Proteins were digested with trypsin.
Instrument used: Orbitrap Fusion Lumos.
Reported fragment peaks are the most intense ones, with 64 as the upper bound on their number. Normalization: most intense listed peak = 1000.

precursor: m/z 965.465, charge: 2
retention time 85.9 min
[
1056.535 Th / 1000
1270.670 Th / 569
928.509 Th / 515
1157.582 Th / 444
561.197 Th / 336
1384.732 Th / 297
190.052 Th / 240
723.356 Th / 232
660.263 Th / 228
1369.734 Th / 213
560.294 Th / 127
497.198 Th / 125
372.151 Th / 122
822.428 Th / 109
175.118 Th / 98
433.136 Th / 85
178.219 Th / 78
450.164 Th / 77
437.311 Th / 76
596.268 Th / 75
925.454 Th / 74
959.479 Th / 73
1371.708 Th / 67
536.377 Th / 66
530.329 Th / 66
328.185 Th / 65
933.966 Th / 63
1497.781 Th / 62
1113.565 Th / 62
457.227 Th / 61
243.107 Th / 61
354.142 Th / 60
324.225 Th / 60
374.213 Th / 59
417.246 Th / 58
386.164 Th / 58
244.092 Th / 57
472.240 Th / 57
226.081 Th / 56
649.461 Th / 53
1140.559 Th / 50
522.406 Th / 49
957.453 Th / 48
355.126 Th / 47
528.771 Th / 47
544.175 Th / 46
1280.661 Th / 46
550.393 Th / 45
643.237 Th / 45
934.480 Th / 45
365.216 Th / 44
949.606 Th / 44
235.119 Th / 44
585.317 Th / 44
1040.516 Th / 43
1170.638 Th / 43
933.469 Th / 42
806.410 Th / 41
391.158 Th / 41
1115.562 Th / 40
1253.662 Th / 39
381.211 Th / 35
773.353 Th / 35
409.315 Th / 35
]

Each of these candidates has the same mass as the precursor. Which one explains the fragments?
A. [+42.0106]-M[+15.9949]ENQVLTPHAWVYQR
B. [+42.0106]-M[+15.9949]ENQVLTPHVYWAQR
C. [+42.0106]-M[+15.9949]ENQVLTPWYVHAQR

(B)
The b and y ion matches total 15 for A, 18 for B and 15 for C.

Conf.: very strong, 99%
Fragment assignments: y(8) (1056.535), y(10) (1270.670), y(9) (1157.582), b(4) (561.197), b(1) (190.052), y(5) (723.356), b(5) (660.263), y(11) (1369.734), y(4) (560.294), b(4)-CH4SO (497.198), internal ENQ (372.151), y(6) (822.428), y(1) (175.118), b(3) (433.136), b(5)-CH4SO (596.268), y(7) (959.479), precursor-CH4SO^2 13C (933.966), y(12) (1497.781), internal NQ (243.107), internal ENQ-H2O (354.142), y(3) (374.213), internal EN (244.092), internal EN-H2O (226.081), y(9)-NH3 (1140.559), y(8)^2 (528.771), b(4)-NH3 (544.175), b(5)-NH3 (643.237), internal PH (235.119), precursor-CH4SO^2 (933.469), y(13)^2 (806.410), b(6) (773.353)